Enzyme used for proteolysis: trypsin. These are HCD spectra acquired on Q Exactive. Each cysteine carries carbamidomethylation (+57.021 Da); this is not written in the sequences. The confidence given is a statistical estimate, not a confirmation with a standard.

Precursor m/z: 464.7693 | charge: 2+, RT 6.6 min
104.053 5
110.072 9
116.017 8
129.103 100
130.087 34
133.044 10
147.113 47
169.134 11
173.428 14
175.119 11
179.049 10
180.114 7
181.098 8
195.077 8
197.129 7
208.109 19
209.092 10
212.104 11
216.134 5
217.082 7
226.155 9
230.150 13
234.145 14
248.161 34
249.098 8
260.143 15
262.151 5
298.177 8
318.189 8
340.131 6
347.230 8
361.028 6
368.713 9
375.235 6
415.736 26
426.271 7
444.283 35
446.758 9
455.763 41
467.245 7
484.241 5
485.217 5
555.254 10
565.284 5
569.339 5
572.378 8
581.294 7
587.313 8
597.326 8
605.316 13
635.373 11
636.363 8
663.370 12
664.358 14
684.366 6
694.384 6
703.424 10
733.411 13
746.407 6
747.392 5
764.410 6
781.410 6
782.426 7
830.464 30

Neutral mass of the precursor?
Subtract 1.00728 from the m/z and multiply the result by 2: 927.524 Da.

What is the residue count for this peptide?
The peptide is 8 residues long.

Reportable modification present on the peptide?
No modifications to list.

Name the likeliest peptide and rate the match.
QPMKPVTK, probability 0.99

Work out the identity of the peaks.
104.053 is Imm-M; 129.103 is y1-H2O; 130.087 is y1-NH3; 147.113 is y1; 208.109 is b2-H2O; 209.092 is b2-NH3; 230.150 is y2-H2O; 248.161 is y2; 298.177 is PVT internal; 340.131 is b3-NH3; 347.230 is y3; 426.271 is y4-H2O; 444.283 is y4; 455.763 is parent-H2O²⁺; 467.245 is b4-H2O; 565.284 is b5-NH3; 572.378 is y5; 663.370 is b6-H2O; 703.424 is y6; 764.410 is b7-H2O; 782.426 is b7

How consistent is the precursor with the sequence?
Referenced to the computed m/z of 464.7679, the error is +3.1 ppm.

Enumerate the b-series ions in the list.
b7.

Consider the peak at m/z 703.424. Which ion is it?
m/z 703.424 corresponds to y6, i.e. the last 6 residues (MKPVTK), charge 1+.